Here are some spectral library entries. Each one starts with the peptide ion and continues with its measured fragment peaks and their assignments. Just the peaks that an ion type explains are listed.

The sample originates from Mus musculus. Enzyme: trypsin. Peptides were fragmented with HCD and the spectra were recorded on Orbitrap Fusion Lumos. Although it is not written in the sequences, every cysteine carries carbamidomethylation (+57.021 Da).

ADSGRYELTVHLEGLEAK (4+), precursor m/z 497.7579
159.076 0.23 a(2)
187.071 0.27 b(2)
200.140 0.08 y(2)-18
218.150 0.51 y(2)
448.747 0.44 y(8)^2+
517.296 0.24 y(5)
548.805 0.08 y(10)^2+
572.312 0.11 y(15)^3+
601.323 1.00 y(16)^3+
605.343 0.12 y(11)^2+
628.328 0.10 y(6)-18
639.667 0.64 y(17)^3+
646.341 0.35 y(6)
671.844 0.25 b(12)^2+
759.423 0.60 y(7)
878.472 0.15 y(8)-18
896.485 0.33 y(8)
How sure: very strong, 99%

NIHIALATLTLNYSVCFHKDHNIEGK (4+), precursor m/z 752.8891
187.143 0.23 int(TL-28)
197.128 0.08 int(TL-18)
200.139 0.11 a(2)
204.133 0.07 y(2)
215.138 0.11 int(TL)
228.133 0.10 b(2)
315.167 0.08 y(3)-18
333.177 0.10 y(3)
365.194 0.17 b(3)
408.737 0.09 b(8)-18^2+
465.279 0.09 b(9)-18^2+
478.275 0.16 b(4)
515.806 0.16 b(10)-18^2+
524.811 0.09 b(10)^2+
549.312 0.22 b(5)
662.395 0.26 b(6)
692.815 0.15 y(11)^2+
697.360 0.17 y(6)
733.430 0.42 b(7)
742.360 0.16 y(12)^2+
785.877 0.40 y(13)^2+
812.391 0.12 y(7)
816.466 0.46 b(8)-18
834.481 0.45 b(8)
867.410 0.46 y(14)^2+
915.924 0.28 y(15)-17^2+
924.433 1.00 y(15)^2+
929.548 0.21 b(9)-18
940.474 0.12 y(8)
972.458 0.18 y(16)-17^2+
980.970 0.42 y(16)^2+
1022.982 0.19 y(17)-17^2+
1030.605 0.26 b(10)-18
1031.493 0.42 y(17)^2+
1048.614 0.12 b(10)
1077.544 0.12 y(9)
1079.531 0.09 y(18)-17^2+
1224.602 0.08 y(10)
1384.628 0.11 y(11)
How sure: very strong, 99%

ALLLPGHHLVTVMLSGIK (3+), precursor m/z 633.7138
157.133 0.27 a(2)
185.128 0.27 b(2)
199.180 0.08 int(LL-28)
227.176 0.05 int(LL)
251.150 0.02 int(HL)
275.125 0.01 int(HH)
292.139 0.07 int(PGH)
298.212 0.34 b(3)
317.219 0.03 y(3)
383.301 0.02 a(4)
404.250 0.04 y(4)
411.299 0.02 b(4)
429.200 0.07 int(PGHH)
517.332 0.03 y(5)
542.281 0.08 int(PGHHL)
599.352 0.05 y(11)^2+
641.349 0.06 int(PGHHLV)
648.374 0.07 y(6)
667.882 0.09 y(12)^2+
696.395 0.06 y(13)^2+
735.914 0.11 y(14)-18^2+
744.923 1.00 y(14)^2+
747.439 0.04 y(7)
792.958 0.02 y(15)-17^2+
801.459 0.25 y(15)^2+
839.489 0.01 b(8)
848.486 0.15 y(8)
849.000 0.02 y(16)-18^2+
858.006 0.21 y(16)^2+
947.556 0.17 y(9)
1060.641 0.15 y(10)
1197.703 0.14 y(11)
1488.830 0.02 y(14)
How sure: very strong, 99%

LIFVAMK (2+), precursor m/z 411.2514
104.052 0.02 Imm-M
120.081 0.10 Imm-F
129.102 0.12 y(1)-18
130.086 0.05 y(1)-17
147.113 0.21 y(1)
171.112 0.01 int(VA)
175.089 0.03 int(AM-28)
199.180 1.00 a(2)
203.084 0.02 int(AM)
219.149 0.15 int(FV-28)
227.175 0.16 b(2)
233.164 0.03 int(IF-28)
247.144 0.23 int(FV)
260.143 0.04 y(2)-18
261.160 0.05 int(IF)
278.153 0.33 y(2)
302.155 0.01 int(VAM)
318.181 0.51 int(FVA)
349.189 0.48 y(3)
360.228 0.04 int(IFV)
374.240 0.01 b(3)
431.263 0.03 int(IFVA)
448.259 0.18 y(4)
595.327 0.83 y(5)
708.407 0.13 y(6)
How sure: very strong, 99%

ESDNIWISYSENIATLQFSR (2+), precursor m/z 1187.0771
159.091 0.04 Imm-W
175.118 0.05 y(1)
200.139 0.04 int(NI-28)
228.133 0.04 int(NI)
230.076 0.06 int(DN)
262.151 0.04 y(2)
272.175 0.05 int(IW-28)
300.169 0.04 int(IW)
314.099 0.03 b(3)-18
317.109 0.05 int(SDN)
409.217 0.08 y(3)
428.139 0.11 b(4)-18
430.194 0.06 int(SDNI)
446.150 0.12 b(4)
531.241 0.11 a(5)
537.277 0.13 y(4)
541.223 0.20 b(5)-18
559.233 0.19 b(5)
650.362 0.10 y(5)
717.318 0.04 a(6)
727.306 0.09 b(6)-18
728.290 0.12 b(6)-17
745.318 0.14 b(6)
751.405 0.14 y(6)
822.446 0.24 y(7)
841.372 0.06 b(7)-17
858.395 0.09 b(7)
935.525 0.07 y(8)
1049.570 0.15 y(9)
1178.614 0.12 y(10)
1265.644 0.35 y(11)
1498.726 0.09 y(13)-17
1515.740 1.00 y(13)
1610.801 0.04 y(14)-18
1611.804 0.05 y(14)-17
1628.822 0.42 y(14)
1629.834 0.49 y(14) M+1
1814.900 0.31 y(15)
1815.910 0.48 y(15) M+1
How sure: very strong, 99%